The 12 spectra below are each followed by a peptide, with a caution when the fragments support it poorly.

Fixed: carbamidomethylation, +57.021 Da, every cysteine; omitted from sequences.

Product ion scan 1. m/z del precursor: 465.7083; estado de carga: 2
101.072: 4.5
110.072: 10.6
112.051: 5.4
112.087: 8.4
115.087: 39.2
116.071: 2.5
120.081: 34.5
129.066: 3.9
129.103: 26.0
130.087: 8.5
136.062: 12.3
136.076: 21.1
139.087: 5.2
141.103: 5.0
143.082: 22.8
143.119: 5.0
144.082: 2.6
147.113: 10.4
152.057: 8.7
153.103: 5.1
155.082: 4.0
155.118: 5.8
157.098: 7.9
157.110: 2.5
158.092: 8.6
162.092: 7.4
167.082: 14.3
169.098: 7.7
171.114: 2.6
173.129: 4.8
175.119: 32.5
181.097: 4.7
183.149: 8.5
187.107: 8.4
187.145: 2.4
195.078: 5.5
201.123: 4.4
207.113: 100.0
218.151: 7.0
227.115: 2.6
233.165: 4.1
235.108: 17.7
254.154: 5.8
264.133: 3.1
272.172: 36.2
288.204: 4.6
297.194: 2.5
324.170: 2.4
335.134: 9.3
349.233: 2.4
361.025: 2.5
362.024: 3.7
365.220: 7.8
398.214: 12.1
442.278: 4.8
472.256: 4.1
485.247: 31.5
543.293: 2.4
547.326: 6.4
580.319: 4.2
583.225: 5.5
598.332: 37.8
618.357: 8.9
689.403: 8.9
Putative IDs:
- SFLSGS(ph)PR (0.90)
- SFLS(ph)GSPR (0.10)
Positional isomers that this scan does not fully resolve.
Monoisotopic mass: 929.4008 Da
Cleavages seen: 4 of 7
Fragment assignments (top candidate): 112.09 (Imm-R-NH3) | 120.08 (Imm-F) | 157.11 (y1-H2O) | 158.09 (y1-NH3) | 173.13 (internal LS-CO) | 175.12 (y1) | 201.12 (internal LS) | 207.11 (a2) | 235.11 (b2) | 272.17 (y2) | 398.21 (y4-H3PO4) | 485.25 (y5-H3PO4) | 583.23 (y5) | 598.33 (y6-H3PO4)

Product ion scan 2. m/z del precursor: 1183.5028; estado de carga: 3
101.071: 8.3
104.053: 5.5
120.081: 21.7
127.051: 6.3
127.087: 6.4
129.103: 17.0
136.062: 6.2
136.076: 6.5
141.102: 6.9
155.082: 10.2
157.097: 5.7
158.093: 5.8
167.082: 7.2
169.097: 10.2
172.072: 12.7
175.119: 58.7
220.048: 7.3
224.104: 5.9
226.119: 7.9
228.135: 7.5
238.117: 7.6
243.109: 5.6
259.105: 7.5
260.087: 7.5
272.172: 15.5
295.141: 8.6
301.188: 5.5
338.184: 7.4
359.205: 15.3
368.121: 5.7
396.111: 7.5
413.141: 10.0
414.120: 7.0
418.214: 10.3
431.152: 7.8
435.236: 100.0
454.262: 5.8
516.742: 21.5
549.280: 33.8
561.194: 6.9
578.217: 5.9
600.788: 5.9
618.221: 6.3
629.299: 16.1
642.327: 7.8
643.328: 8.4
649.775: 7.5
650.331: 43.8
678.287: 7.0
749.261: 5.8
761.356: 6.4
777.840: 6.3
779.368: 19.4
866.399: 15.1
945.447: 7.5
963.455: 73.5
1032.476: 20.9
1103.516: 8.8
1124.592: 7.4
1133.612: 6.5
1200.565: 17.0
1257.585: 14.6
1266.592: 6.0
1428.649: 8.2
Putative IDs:
- GNSGDFGMSALNLGNNQSEQGNGPAS(ph)PSETNPYR as its M+1 isotope (0.95)
Monoisotopic mass: 3546.4743 Da
Cleavages seen: 14 of 33
Fragment assignments: 101.07 (Imm-Q) | 104.05 (Imm-M) | 120.08 (Imm-F) | 127.09 (internal GP-CO) | 136.08 (Imm-Y) | 141.10 (internal PA-CO) | 155.08 (internal GP) | 158.09 (y1-NH3) | 169.10 (internal PA) | 172.07 (b2) | 175.12 (y1) | 226.12 (internal GPA) | 228.14 (internal LN) | 243.11 (internal NQ) | 259.11 (b3) | 260.09 (internal SGD) | 338.18 (y2) | 413.14 (b5-H2O) | 418.21 (y3-NH3) | 431.15 (b5) | 435.24 (y3) | 516.74 (y9-H3PO4++) | 549.28 (y4) | 561.19 (b6-NH3) | 578.22 (b6) | 600.79 (y11-H3PO4++) | 618.22 (b7-NH3) | 629.30 (y12-H3PO4++) | 649.78 (y11++) | 650.33 (y5) | 678.29 (y12++) | 749.26 (b8-NH3) | 761.36 (y6-H2O) | 779.37 (y6) | 866.40 (y7) | 945.45 (y8-H2O) | 963.46 (y8) | 1032.48 (y9-H3PO4) | 1103.52 (y10-H3PO4) | 1200.57 (y11-H3PO4) | 1257.59 (y12-H3PO4) | 1428.65 (y14-H3PO4)

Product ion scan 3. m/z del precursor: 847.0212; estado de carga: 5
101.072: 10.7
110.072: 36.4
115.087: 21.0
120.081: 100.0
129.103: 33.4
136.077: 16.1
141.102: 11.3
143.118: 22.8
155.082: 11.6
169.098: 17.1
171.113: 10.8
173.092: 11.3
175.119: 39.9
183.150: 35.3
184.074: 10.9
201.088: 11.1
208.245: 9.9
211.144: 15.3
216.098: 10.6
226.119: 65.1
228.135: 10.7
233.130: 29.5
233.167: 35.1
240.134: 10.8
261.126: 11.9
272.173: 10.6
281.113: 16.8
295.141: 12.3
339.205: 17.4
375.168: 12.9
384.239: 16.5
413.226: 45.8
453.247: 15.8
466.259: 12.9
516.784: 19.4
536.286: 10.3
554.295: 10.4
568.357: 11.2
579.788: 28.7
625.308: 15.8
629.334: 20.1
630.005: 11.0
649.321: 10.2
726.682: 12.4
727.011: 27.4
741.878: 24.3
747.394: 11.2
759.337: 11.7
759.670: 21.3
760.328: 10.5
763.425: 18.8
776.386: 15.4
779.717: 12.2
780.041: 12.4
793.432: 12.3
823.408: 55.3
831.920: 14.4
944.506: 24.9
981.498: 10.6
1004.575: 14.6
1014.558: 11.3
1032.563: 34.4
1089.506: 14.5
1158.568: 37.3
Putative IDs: no confident match

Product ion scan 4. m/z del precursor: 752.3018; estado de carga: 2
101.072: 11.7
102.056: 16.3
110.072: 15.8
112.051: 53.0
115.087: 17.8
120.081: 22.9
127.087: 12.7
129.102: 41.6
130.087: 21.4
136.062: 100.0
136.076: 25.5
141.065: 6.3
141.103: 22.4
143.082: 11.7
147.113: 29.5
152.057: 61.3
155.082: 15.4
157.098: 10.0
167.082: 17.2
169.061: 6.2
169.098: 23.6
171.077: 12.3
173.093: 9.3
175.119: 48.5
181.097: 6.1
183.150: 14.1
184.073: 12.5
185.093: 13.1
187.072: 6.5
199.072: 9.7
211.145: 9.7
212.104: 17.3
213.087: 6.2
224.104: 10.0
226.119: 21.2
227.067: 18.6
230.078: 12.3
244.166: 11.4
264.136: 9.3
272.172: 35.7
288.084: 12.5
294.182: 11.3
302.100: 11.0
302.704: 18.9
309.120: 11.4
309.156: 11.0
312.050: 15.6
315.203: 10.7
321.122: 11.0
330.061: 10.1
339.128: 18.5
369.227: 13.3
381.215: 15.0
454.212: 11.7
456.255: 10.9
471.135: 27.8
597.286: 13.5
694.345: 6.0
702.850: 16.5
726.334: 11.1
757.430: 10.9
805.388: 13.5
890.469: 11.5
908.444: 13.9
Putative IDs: none found

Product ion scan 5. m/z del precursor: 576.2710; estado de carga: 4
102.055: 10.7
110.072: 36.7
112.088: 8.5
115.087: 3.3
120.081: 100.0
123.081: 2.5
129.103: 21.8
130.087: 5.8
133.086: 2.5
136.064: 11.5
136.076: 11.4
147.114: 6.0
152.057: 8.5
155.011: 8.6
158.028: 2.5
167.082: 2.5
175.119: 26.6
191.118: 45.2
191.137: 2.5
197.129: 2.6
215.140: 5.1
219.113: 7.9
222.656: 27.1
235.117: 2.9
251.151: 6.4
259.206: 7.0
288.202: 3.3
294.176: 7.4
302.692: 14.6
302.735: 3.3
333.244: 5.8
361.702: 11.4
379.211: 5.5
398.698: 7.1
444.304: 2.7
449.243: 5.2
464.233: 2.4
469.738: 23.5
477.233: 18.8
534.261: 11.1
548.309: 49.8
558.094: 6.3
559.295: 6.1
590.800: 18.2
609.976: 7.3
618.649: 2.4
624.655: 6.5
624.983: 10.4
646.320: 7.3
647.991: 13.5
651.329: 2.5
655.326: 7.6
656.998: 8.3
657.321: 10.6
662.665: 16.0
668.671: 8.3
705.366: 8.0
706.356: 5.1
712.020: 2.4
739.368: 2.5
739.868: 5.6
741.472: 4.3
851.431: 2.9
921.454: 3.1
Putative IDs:
- AFNHRTS(ph)VEIESEYDRLR (0.85)
- AFNHRT(ph)SVEIESEYDRLR (0.15)
Positional isomers that this scan does not fully resolve.
Monoisotopic mass: 2301.0539 Da
Cleavages seen: 10 of 17
Fragment assignments (top candidate): 102.06 (Imm-E) | 110.07 (Imm-H) | 112.09 (Imm-R-NH3) | 120.08 (Imm-F) | 136.08 (Imm-Y) | 175.12 (y1) | 191.12 (a2) | 219.11 (b2) | 222.66 (y3++) | 288.20 (y2) | 361.70 (y5++) | 398.70 (b7-H3PO4++) | 444.30 (y3) | 469.74 (y7++) | 534.26 (y8++) | 590.80 (y9++) | 646.32 (y10-H2O++) | 655.33 (y10++) | 705.37 (y5-NH3) | 739.37 (y12-H3PO4++) | 851.43 (y6) | 921.45 (y7-NH3)

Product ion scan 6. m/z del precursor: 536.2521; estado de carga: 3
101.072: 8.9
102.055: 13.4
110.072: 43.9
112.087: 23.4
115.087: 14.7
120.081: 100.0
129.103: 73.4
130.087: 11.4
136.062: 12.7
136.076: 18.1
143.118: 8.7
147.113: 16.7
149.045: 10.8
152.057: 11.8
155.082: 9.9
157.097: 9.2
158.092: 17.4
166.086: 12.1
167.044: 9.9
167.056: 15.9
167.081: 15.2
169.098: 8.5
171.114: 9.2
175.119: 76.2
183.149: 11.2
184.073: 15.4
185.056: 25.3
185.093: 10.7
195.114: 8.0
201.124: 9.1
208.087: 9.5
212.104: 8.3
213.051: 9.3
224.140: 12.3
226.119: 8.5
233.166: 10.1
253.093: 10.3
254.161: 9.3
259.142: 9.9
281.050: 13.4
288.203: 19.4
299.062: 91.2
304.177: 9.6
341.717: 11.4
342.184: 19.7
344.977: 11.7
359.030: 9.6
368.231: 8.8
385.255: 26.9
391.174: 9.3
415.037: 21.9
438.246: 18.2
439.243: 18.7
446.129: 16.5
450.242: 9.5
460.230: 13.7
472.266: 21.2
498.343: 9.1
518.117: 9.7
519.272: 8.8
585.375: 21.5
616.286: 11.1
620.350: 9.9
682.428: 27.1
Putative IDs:
- RFS(ph)SSS(ph)LPSLPLR (0.25)
- RFSSS(ph)S(ph)LPSLPLR (0.20)
- RFS(ph)SS(ph)SLPSLPLR (0.20)
- RFSS(ph)S(ph)SLPSLPLR (0.20)
Positional isomers that this scan does not fully resolve.
Fragment assignments (top candidate): 112.09 (Imm-R-NH3) | 120.08 (Imm-F) | 158.09 (y1-NH3) | 175.12 (y1) | 288.20 (y2) | 304.18 (b2) | 341.72 (y6++) | 368.23 (y3-NH3) | 385.26 (y3) | 460.23 (b4-H3PO4) | 498.34 (y4) | 585.38 (y5) | 682.43 (y6)

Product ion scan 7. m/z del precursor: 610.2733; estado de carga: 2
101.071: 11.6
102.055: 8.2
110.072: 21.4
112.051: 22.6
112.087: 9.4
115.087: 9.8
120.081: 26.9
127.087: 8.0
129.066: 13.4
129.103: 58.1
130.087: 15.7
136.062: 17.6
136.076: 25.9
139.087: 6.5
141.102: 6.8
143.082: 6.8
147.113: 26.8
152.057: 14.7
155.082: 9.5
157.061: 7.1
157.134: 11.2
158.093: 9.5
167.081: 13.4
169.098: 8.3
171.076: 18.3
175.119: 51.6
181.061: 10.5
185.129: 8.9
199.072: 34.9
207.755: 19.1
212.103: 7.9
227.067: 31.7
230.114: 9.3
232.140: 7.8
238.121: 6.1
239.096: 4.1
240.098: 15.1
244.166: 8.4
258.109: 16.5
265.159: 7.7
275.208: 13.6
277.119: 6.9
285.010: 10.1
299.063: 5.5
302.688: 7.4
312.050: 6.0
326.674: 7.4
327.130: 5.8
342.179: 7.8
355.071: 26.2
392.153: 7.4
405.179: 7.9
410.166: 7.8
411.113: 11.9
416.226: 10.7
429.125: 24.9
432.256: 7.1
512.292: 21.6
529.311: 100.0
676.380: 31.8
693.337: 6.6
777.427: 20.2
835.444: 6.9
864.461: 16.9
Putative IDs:
- SS(ph)TSTFPGTVR (0.60)
- S(ph)STSTFPGTVR (0.30)
Positional isomers that this scan does not fully resolve.
Fragment assignments (top candidate): 112.09 (Imm-R-NH3) | 120.08 (Imm-F) | 157.06 (b2-H3PO4) | 158.09 (y1-NH3) | 175.12 (y1) | 258.11 (b3-H3PO4) | 265.16 (y5++) | 432.26 (y4) | 529.31 (y5) | 676.38 (y6) | 777.43 (y7) | 864.46 (y8)

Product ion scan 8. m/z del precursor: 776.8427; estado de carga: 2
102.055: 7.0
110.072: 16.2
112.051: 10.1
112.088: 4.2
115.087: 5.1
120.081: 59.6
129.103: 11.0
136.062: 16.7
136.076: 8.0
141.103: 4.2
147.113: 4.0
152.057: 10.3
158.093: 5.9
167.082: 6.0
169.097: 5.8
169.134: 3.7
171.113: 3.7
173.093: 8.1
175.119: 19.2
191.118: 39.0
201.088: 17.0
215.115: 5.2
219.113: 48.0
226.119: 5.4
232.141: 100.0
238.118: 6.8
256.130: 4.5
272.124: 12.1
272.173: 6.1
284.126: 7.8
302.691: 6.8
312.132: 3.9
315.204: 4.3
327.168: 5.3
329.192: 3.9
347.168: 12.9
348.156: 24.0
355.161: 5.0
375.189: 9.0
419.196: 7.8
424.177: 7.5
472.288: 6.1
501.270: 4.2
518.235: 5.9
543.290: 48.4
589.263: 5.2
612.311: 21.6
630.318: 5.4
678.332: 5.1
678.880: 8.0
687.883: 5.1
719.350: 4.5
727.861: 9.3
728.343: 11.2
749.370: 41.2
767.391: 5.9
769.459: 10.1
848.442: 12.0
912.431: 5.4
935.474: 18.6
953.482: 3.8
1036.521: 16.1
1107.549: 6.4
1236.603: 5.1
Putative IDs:
- FAEATSVHS(ph)PVDGR (0.99)
Monoisotopic mass: 1551.6719 Da
Cleavages seen: 8 of 13
Fragment assignments: 102.06 (Imm-E) | 110.07 (Imm-H) | 112.09 (Imm-R-NH3) | 120.08 (Imm-F) | 158.09 (y1-NH3) | 173.09 (internal AT) | 175.12 (y1) | 191.12 (a2) | 201.09 (internal AE) | 215.12 (y2-NH3) | 219.11 (b2) | 232.14 (y2) | 272.12 (internal AEA) | 347.17 (y3) | 348.16 (b3) | 375.19 (y7-H3PO4++) | 419.20 (b4) | 424.18 (y7++) | 543.29 (y5) | 589.26 (b6-H2O) | 612.31 (y6-H3PO4) | 727.86 (p-H3PO4++) | 749.37 (y7-H3PO4) | 848.44 (y8-H3PO4) | 912.43 (b9-H3PO4) | 935.47 (y9-H3PO4) | 1036.52 (y10-H3PO4) | 1107.55 (y11-H3PO4) | 1236.60 (y12-H3PO4)

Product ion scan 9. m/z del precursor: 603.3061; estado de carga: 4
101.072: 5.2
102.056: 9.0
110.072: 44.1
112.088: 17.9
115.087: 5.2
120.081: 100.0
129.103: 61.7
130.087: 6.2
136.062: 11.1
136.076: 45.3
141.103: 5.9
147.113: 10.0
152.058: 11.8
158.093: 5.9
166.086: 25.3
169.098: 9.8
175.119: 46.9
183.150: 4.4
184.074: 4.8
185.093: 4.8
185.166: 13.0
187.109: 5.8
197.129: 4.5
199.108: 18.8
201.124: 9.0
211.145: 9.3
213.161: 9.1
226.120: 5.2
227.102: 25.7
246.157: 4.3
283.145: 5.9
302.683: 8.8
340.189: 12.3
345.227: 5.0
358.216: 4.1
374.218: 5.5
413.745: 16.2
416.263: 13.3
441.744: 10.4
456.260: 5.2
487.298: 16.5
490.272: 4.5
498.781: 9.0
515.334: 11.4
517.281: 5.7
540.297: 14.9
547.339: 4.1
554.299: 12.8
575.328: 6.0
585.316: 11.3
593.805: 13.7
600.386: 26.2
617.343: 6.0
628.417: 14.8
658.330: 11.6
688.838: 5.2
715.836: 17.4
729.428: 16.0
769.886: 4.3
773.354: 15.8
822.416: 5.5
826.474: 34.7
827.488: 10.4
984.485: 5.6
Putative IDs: no reliable match

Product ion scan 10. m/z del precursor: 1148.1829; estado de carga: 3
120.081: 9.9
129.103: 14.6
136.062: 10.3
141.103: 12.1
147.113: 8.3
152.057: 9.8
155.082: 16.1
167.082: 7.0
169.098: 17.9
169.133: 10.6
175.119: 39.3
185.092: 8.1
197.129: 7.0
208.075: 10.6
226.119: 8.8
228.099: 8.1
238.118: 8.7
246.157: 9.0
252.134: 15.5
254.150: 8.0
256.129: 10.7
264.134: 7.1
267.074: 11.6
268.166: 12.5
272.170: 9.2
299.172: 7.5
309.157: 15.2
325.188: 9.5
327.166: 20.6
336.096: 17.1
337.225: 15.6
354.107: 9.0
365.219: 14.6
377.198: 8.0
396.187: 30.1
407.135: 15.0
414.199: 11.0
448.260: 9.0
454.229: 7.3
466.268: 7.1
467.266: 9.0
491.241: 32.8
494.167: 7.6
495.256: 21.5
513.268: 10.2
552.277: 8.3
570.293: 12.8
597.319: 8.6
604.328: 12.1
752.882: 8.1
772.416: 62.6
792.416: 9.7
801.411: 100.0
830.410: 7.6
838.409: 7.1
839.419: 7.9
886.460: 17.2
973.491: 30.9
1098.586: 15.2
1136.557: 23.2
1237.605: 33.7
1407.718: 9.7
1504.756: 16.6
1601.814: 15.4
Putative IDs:
- S(ph)VSASVGPVAEGDESADNSPPGLTYSNPAINMAR as its M+2 isotope (0.80)
- SVS(ph)ASVGPVAEGDESADNSPPGLTYSNPAINMAR as its M+2 isotope (0.15)
Positional isomers that this scan does not fully resolve.
Fragment assignments (top candidate): 155.08 (internal GP) | 167.08 (internal SP-H2O) | 169.10 (b2-H3PO4) | 169.13 (internal PV-CO) | 175.12 (y1) | 185.09 (internal SP) | 197.13 (internal PV) | 246.16 (y2) | 252.13 (internal PPG) | 254.15 (internal VGP) | 256.13 (b3-H3PO4) | 267.07 (b2) | 268.17 (internal PVA) | 299.17 (internal AIN) | 325.19 (internal GPVA) | 327.17 (b4-H3PO4) | 336.10 (b3-H2O) | 354.11 (b3) | 365.22 (internal PPGL) | 377.20 (y3) | 396.19 (internal NSPP) | 407.14 (b4-H2O) | 414.20 (b5-H3PO4) | 454.23 (internal PVAEG) | 466.27 (internal PPGLT) | 491.24 (y4) | 494.17 (b5-H2O) | 513.27 (b6-H3PO4) | 570.29 (b7-H3PO4) | 604.33 (y5) | 752.88 (y14++) | 772.42 (y7) | 801.41 (y15++) | 886.46 (y8) | 973.49 (y9) | 1136.56 (y10) | 1237.61 (y11) | 1407.72 (y13) | 1504.76 (y14) | 1601.81 (y15)

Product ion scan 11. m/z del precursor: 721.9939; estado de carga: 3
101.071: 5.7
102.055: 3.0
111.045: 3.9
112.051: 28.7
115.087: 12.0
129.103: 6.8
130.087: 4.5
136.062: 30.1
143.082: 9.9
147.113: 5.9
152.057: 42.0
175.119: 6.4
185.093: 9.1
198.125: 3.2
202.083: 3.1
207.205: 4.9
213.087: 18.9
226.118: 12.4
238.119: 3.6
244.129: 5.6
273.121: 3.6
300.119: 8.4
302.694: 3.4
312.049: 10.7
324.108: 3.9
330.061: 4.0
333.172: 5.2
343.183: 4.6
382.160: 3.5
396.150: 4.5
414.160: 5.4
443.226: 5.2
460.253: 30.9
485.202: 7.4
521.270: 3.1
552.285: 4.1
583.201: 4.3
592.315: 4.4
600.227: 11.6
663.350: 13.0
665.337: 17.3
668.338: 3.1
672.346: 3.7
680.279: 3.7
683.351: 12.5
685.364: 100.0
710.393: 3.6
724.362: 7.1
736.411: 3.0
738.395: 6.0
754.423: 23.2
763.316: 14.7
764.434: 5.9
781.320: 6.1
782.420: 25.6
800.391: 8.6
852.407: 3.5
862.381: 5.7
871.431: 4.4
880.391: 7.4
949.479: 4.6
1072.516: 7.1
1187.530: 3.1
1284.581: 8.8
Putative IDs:
- S(ph)RPSTATVPDSNADPQPSTR (0.40)
- SRPS(ph)TATVPDSNADPQPSTR (0.40)
- SRPST(ph)ATVPDSNADPQPSTR (0.15)
Positional isomers that this scan does not fully resolve.
Fragment assignments (top candidate): 101.07 (Imm-Q) | 175.12 (y1) | 185.09 (internal PS) | 198.13 (internal PQ-CO) | 202.08 (internal SN) | 213.09 (internal PD) | 226.12 (internal PQ) | 273.12 (internal SNA) | 300.12 (internal PDS) | 324.11 (b2) | 343.18 (y6++) | 382.16 (b7-H2O++) | 414.16 (internal PDSN) | 443.23 (y4-NH3) | 460.25 (y4) | 485.20 (internal PDSNA) | 600.23 (internal PDSNAD) | 668.34 (y6-NH3) | 680.28 (b6) | 683.35 (b7-H3PO4) | 685.36 (y6) | 763.32 (b7-H2O) | 781.32 (b7) | 782.42 (b8-H3PO4) | 800.39 (y7) | 852.41 (b17-H3PO4++) | 862.38 (b8-H2O) | 871.43 (y8) | 880.39 (b8) | 1187.53 (y11) | 1284.58 (y12)

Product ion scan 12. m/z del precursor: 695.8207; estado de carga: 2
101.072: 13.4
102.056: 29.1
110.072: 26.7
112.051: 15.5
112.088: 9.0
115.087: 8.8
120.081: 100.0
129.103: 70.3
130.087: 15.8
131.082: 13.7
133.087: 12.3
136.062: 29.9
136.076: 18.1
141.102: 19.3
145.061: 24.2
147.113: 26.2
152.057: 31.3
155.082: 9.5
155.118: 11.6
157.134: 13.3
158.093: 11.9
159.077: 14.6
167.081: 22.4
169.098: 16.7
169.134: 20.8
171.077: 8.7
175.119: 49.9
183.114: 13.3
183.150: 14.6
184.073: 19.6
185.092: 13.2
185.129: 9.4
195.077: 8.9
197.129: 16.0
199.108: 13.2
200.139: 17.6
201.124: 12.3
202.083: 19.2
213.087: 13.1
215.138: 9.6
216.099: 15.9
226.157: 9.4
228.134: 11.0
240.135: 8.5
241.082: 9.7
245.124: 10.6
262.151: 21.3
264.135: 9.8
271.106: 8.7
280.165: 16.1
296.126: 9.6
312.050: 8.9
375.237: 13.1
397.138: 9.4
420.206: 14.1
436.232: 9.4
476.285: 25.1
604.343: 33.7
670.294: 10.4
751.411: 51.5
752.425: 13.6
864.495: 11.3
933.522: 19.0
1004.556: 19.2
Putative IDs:
- SGGSAS(ph)LFQTLSR (0.98)
Monoisotopic mass: 1389.6290 Da
Cleavages seen: 9 of 12
Fragment assignments: 101.07 (Imm-Q) | 112.09 (Imm-R-NH3) | 120.08 (Imm-F) | 145.06 (b2) | 158.09 (y1-NH3) | 175.12 (y1) | 184.07 (b3-H2O) | 202.08 (b3) | 216.10 (internal GSA) | 245.12 (y2-NH3) | 262.15 (y2) | 271.11 (b4-H2O) | 375.24 (y3) | 476.29 (y4) | 604.34 (y5) | 751.41 (y6) | 752.43 (y6 isotope) | 864.50 (y7) | 933.52 (y8-H3PO4) | 1004.56 (y9-H3PO4)

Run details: Sample: Neurospora crassa. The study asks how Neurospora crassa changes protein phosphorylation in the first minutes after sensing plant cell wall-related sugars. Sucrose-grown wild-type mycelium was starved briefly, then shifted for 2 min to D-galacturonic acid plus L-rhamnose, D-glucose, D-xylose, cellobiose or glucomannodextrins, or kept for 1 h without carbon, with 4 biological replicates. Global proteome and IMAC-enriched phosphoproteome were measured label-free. The mass spectrometer was Q Exactive.